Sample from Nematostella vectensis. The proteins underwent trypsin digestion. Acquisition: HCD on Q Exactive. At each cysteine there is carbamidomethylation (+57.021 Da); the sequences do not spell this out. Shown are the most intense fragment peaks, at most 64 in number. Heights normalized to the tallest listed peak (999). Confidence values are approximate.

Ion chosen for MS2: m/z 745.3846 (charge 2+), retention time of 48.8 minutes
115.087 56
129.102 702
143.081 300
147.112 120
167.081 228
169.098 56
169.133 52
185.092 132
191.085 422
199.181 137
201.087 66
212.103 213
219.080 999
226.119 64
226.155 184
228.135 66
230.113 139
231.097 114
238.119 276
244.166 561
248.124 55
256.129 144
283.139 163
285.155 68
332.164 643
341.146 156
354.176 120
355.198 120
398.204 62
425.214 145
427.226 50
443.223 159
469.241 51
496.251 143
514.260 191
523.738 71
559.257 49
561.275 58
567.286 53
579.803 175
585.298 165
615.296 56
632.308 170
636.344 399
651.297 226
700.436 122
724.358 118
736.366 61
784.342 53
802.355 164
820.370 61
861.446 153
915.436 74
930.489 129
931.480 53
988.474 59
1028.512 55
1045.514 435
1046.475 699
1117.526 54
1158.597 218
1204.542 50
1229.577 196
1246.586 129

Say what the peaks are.
129.102 (y1-H2O) | 147.112 (y1) | 191.085 (a2) | 219.080 (b2) | 226.155 (y2-H2O) | 244.166 (y2) | 332.164 (b3) | 355.198 (y3-H2O) | 514.260 (y9-H2O²⁺) | 579.803 (y10²⁺) | 615.296 (b11-NH3²⁺) | 636.344 (y11²⁺) | 700.436 (y6) | 736.366 (parent-H2O²⁺) | 930.489 (y8) | 1045.514 (y9) | 1158.597 (y10) | 1229.577 (b11-NH3) | 1246.586 (b11)

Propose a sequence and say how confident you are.
SMLIDDDAKKEPK
Match probability: 0.99

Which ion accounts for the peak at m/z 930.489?
m/z 930.489 is due to y8, that is, the last 8 residues (DDAKKEPK), charge 1+.

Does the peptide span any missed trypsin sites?
2 skipped, after K9 and K10.